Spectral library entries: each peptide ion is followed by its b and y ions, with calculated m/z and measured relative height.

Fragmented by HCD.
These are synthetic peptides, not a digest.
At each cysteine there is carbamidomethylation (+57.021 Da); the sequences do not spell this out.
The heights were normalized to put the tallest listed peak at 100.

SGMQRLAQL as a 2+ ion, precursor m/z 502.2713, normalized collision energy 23
132.102=26.7 (y1),145.061=4.4 (b2),260.160=33.3 (y2),
331.198=8.9 (y3),372.695=20.0 (b7++),430.245=15.6 (y7++),
436.724=100.0 (b8++),560.261=13.3 (b5),600.383=13.3 (y5),
673.345=35.5 (b6),728.441=33.3 (y6),744.382=100.0 (b7),
859.482=4.4 (y7),872.441=46.7 (b8)

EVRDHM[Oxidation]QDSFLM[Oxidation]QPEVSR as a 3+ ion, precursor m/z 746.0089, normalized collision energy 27
262.151=9.1 (y2),294.161=9.1 (y5++),431.708=18.2 (y7++),
488.250=9.1 (y8++),514.217=27.3 (b8++),557.733=27.3 (b9++),
587.315=100.0 (y5),631.267=36.4 (b10++),637.305=9.1 (b5),
687.809=45.5 (b11++),715.373=45.5 (y6),761.327=36.4 (b12++),
825.356=36.4 (b13++),862.409=45.5 (y7),975.493=27.3 (y8)

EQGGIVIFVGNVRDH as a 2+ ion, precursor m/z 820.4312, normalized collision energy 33
156.077=23.0 (y1),258.108=16.0 (b2),271.104=8.0 (y2),
315.130=3.0 (b3),372.151=18.0 (b4),398.707=2.0 (y7++),
427.205=8.0 (y3),472.241=5.0 (y8++),485.235=15.0 (b5),
526.273=5.0 (y4),528.783=3.0 (y9++),578.317=3.0 (y10++),
584.304=12.0 (b6),640.316=6.0 (y5),691.881=2.0 (y13++),
697.338=63.0 (y6),796.406=45.0 (y7),844.456=1.0 (b8),
943.474=100.0 (y8),1056.558=85.0 (y9),1155.627=73.0 (y10),
1268.711=6.0 (y11),1325.732=7.0 (y12),1382.754=24.0 (y13),
1484.786=2.0 (b14)

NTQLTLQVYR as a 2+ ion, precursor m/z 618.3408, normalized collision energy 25
175.119=11.0 (y1),216.098=30.0 (b2),338.182=23.0 (y2),
344.156=32.0 (b3),390.224=2.0 (y6++),437.251=20.0 (y3),
457.241=22.0 (b4),510.795=16.0 (y8++),558.288=7.0 (b5),
561.319=9.0 (y9++),565.309=36.0 (y4),671.372=2.0 (b6),
678.393=37.0 (y5),779.441=100.0 (y6),799.431=1.0 (b7),
892.525=77.0 (y7),898.499=2.0 (b8),1020.584=46.0 (y8)

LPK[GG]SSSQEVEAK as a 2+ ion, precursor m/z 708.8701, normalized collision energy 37
147.113=49.0 (y1),211.144=6.0 (b2),218.150=54.0 (y2),
347.193=20.0 (y3),446.261=15.0 (y4),453.282=44.0 (b3),
540.314=3.0 (b4),575.304=12.0 (y5),603.802=8.0 (y10++),
627.346=11.0 (b5),652.328=100.0 (y11++),703.362=4.0 (y6),
714.378=4.0 (b6),790.394=10.0 (y7),842.437=6.0 (b7),
877.426=17.0 (y8),964.458=59.0 (y9),971.479=15.0 (b8),
1070.548=6.0 (b9),1206.596=20.0 (y10),1303.649=6.0 (y11)

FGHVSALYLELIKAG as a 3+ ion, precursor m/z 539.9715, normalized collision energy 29
147.076=11.0 (y2),251.173=3.0 (y5++),275.171=69.0 (y3),
342.156=8.0 (b3),356.692=5.0 (b7++),372.237=15.0 (y7++),
388.255=48.0 (y4),438.224=13.0 (b8++),441.224=9.0 (b4),
453.768=3.0 (y8++),494.766=10.0 (b9++),501.340=64.0 (y5),
528.257=4.0 (b5),559.287=9.0 (b10++),599.294=27.0 (b6),
615.830=3.0 (b11++),630.382=94.0 (y6),712.378=94.0 (b7),
743.466=34.0 (y7),771.938=2.0 (b14++),875.441=100.0 (b8),
906.529=6.0 (y8),988.525=15.0 (b9),1117.568=15.0 (b10),
1230.652=4.0 (b11)

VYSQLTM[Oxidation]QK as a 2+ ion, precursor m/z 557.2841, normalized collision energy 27
147.113=3.0 (y1),263.139=49.0 (b2),275.171=4.0 (y2),
350.171=8.0 (b3),382.702=2.0 (y6++),422.207=10.0 (y3),
426.218=12.0 (y7++),478.230=3.0 (b4),507.750=15.0 (y8++),
523.254=32.0 (y4),591.314=3.0 (b5),636.339=29.0 (y5),
764.397=12.0 (y6),851.429=100.0 (y7),1014.492=12.0 (y8)

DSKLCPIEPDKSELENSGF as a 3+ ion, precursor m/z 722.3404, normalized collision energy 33
166.086=100.0 (y1),203.066=3.0 (b2),223.108=45.0 (y2),
302.642=5.0 (b5++),310.140=10.0 (y3),331.161=9.0 (b3),
351.168=7.0 (b6++),407.710=2.0 (b7++),424.183=4.0 (y4),
444.245=16.0 (b4),472.231=4.0 (b8++),553.225=1.0 (y5),
604.276=56.0 (b5),611.783=3.0 (y11++),666.309=2.0 (y6),
701.329=9.0 (b6),750.356=3.0 (b13++),781.373=5.0 (y14++),
806.898=4.0 (b14++),814.413=14.0 (b7),871.419=3.0 (b15++),
928.441=5.0 (b16++),943.455=17.0 (b8),1000.467=5.0 (b18++),
1010.479=2.0 (y9),1155.535=2.0 (b10),1222.559=6.0 (y11),
1283.630=1.0 (b11)

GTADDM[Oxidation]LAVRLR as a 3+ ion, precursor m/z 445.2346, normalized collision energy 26
159.076=12.0 (b2),175.119=2.0 (y1),307.708=2.0 (y5++),
364.250=3.0 (y6++),437.768=12.0 (y7++),495.282=24.0 (y8++),
552.795=56.0 (y9++),588.314=100.0 (y10++)